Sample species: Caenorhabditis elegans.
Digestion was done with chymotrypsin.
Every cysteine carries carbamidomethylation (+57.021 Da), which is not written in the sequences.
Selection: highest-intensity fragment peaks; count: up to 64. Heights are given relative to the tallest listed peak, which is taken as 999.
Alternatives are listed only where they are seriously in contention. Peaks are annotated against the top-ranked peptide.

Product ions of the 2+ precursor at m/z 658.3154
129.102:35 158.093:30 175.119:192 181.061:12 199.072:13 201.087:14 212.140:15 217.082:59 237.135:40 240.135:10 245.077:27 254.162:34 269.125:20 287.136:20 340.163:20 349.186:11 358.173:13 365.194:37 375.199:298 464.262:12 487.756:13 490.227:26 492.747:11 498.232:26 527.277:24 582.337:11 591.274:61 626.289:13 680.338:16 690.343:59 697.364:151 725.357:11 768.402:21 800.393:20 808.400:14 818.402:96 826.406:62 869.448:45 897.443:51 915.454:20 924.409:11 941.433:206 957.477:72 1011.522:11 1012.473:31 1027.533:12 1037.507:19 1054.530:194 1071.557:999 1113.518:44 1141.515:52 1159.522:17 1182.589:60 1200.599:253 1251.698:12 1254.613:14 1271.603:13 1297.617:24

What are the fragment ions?
158.09 = y1-NH3 | 175.12 = y1 | 201.09 = internal AE | 217.08 = a2 | 245.08 = b2 | 254.16 = internal PR | 287.14 = y2-NH3 | 358.17 = y3-NH3 | 375.20 = y3 | 487.76 = y8²⁺ | 490.23 = y4 | 498.23 = b4 | 527.28 = y9-H2O²⁺ | 582.34 = internal PRQVT | 591.27 = y5 | 626.29 = b5 | 690.34 = y6 | 697.36 = a6 | 725.36 = b6 | 800.39 = y7-H2O | 808.40 = b7-H2O | 818.40 = y7 | 826.41 = b7 | 924.41 = b8-NH3 | 941.43 = b8 | 957.48 = y8-NH3 | 1012.47 = b9 | 1054.53 = y9-NH3 | 1071.56 = y9 | 1113.52 = a10 | 1141.52 = b10 | 1182.59 = y10-H2O | 1200.60 = y10

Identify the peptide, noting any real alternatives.
DEPRQVTDAER (confidence 99%)

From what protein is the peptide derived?
Large ribosomal subunit protein eL13 (rpl-13, P91128), residues 164 to 174.

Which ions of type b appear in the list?
b2, b4, b5, b6, b7, b8, b9 and b10.